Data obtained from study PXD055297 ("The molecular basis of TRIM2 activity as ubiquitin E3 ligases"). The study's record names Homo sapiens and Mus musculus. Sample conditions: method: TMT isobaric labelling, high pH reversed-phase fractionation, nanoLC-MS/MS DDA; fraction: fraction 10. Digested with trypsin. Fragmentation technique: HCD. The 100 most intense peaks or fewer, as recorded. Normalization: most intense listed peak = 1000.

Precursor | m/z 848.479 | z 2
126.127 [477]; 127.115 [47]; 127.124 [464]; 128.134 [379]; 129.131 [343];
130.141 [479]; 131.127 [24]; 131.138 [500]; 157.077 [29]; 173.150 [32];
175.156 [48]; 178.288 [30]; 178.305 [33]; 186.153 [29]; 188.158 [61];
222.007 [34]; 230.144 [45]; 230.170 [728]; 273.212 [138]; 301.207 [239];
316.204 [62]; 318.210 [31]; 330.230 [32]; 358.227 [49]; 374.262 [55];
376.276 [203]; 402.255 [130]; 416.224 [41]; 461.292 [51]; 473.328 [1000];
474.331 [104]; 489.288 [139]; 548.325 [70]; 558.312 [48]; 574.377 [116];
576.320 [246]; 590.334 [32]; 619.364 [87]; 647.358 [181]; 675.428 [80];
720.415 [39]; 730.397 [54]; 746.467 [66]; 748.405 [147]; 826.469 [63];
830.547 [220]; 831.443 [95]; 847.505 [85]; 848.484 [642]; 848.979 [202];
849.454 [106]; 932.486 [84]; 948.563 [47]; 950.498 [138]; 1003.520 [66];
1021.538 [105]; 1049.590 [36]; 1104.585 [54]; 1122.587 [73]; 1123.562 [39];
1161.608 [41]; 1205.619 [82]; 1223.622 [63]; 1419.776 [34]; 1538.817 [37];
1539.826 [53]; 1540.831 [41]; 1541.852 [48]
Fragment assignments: [(473.33, "y2"), (230.17, "intact tag"), (848.48, "prec(2+)"), (131.14, "reporter ion"), (130.14, "reporter ion"), (126.13, "reporter ion"), (127.12, "reporter ion"), (128.13, "reporter ion"), (129.13, "reporter ion"), (576.32, "b4"), (301.21, "b1"), (376.28, "y1"), (848.98, "prec(2+) iso1"), (647.36, "b5"), (748.41, "b6"), (489.29, "b3"), (273.21, "a1"), (950.50, "b8"), (402.26, "b2"), (574.38, "y3"), (1021.54, "b9"), (474.33, "y2 iso1"), (831.44, "b7-18"), (619.36, "a5"), (932.49, "b8-18"), (1205.62, "b11-18"), (675.43, "y4"), (1122.59, "b10"), (548.33, "a4"), (746.47, "y5"), (1003.52, "b9-18"), (1223.62, "b11"), (374.26, "a2"), (1104.59, "b10-18"), (730.40, "b6-18"), (461.29, "a3"), (558.31, "b4-18"), (948.56, "y7"), (720.42, "a6")]
Proposed sequence: [+229.1629]-ATSSATTTATTPK[+229.1629] 0.99
Molecular formula: C66[13C]8H128N16[15N]2O26
Protein match: Uncharacterized protein C19orf47 homolog (2310022A10Rik, G5E8E3)
Stretches of unproven order: none